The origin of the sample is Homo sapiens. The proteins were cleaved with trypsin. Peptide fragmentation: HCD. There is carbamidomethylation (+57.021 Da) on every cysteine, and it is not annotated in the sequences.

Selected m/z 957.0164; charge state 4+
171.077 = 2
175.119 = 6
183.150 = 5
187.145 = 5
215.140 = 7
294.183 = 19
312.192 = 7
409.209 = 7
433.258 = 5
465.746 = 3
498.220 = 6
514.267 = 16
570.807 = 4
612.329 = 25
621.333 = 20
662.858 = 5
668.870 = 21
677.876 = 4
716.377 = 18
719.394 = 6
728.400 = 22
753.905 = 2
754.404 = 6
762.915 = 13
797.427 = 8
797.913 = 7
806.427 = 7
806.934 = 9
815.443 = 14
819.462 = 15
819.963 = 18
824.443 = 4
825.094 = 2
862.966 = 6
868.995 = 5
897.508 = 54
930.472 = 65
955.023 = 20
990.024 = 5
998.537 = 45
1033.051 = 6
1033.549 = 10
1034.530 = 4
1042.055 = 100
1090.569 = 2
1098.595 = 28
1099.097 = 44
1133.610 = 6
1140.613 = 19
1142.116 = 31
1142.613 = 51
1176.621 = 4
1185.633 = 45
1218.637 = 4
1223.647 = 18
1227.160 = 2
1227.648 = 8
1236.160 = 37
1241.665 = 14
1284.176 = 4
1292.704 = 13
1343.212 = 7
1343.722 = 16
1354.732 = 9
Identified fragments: 175.119 (y1 +R) | 662.858 (y12++) | 762.915 (y14++ +TV) | 819.462 (y15++ +L) | 868.995 (y16++ +V) | 897.508 (y17++ +G) | 955.023 (y18++ +D) | 998.537 (y19++ +S) | 1042.055 (y20++ +S) | 1098.595 (y21++ +L) | 1142.116 (y22++ +S) | 1185.633 (y23++ +S) | 1236.160 (y24++ +T) | 824.443 (y24+++) | 1292.704 (y25++ +I) | 1343.212 (y26++ +T) | 433.258 (b3 +YRI) | 716.377 (b6 +PAD) | 815.443 (b7 +V) | 930.472 (b8 +D) | 465.746 (b8++) | 514.267 (b9++ +P) | 1140.613 (b10 +L) | 570.807 (b10++) | 1241.665 (b11 +T) | 621.333 (b11++) | 1354.732 (b12 +I) | 677.876 (b12++) | 728.400 (b13++ +T) | 753.905 (y14-H2O++) | 754.404 (y14-NH3++) | 990.024 (y19-NH3++) | 1033.051 (y20-H2O++) | 1033.549 (y20-NH3++) | 1133.610 (y22-NH3++) | 1176.621 (y23-H2O++) | 1227.160 (y24-H2O++) | 1227.648 (y24-NH3++) | 1284.176 (y25-NH3++) | 797.427 (b7-H2O) | 1223.647 (b11-H2O) | 612.329 (b11-H2O++) | 668.870 (b12-H2O++) | 719.394 (b13-H2O++) | 806.427 (b15-H2O++) | 862.966 (b16-H2O++) | 187.145 (int. LT-CO) | 215.140 (int. LT) | 294.183 (int. PLT-H2O) | 312.192 (int. PLT) | 498.220 (int. PADVD) | 806.934 (b15-H2O++ isotope) | 819.963 (y15++ isotope) | 1099.097 (y21++ isotope) | 1142.613 (y22++ isotope) | 1343.722 (y26++ isotope)
Assignment: YRIPADVDPLTITSSLSSDGVLTVNGPRKQVSGPER (99%)
Mods: none
Formula: C165H274N48O56
Calculated monoisotopic mass: 3824.0068 Da
Intensity explained: 97%
Protein's organism: Homo sapiens
Order not shown by the fragments: Y1-I3, P4-D6, T23-V24, N25-E35